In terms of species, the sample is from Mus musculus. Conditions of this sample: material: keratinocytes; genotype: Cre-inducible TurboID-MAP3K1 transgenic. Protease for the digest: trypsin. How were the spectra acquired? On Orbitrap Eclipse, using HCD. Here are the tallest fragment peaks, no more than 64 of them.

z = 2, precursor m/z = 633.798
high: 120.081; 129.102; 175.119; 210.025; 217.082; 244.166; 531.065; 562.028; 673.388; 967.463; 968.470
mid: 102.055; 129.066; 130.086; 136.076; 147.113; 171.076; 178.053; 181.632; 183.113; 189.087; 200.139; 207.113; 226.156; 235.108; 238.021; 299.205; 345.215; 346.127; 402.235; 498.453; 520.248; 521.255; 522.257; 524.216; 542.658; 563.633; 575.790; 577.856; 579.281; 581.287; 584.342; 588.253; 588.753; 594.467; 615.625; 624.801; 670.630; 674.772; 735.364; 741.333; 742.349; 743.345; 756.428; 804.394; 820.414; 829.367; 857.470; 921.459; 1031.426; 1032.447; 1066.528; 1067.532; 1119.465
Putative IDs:
- TDETM[+15.9949]GTLGTPK - near certain, 99%
Formula: C51H87N13O22S | Calculated mass: 1265.5809 Da | Explained intensity: 32% | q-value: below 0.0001 | Protein: Aftiphilin (Aftph, Q80WT5) | Protein positions: 604-615 | Organism: Mus musculus | Observed mass: 1265.581 Da | Residues the ladder does not order: T1-D2, G6-L8
Assigned peaks: imm E (102.055), y1-H2O (129.102), y1-NH3 (130.086), y1 (147.113), a2 (189.087), b2 (217.082), y2-H2O (226.156), y2 (244.166), y3 (345.215), b3 (346.127), y4 (402.235), precursor-H2O++ (624.801), y7 (673.388), y8-CH4SO (756.428), y8 (820.414), y9-CH4SO (857.470), y9 (921.459)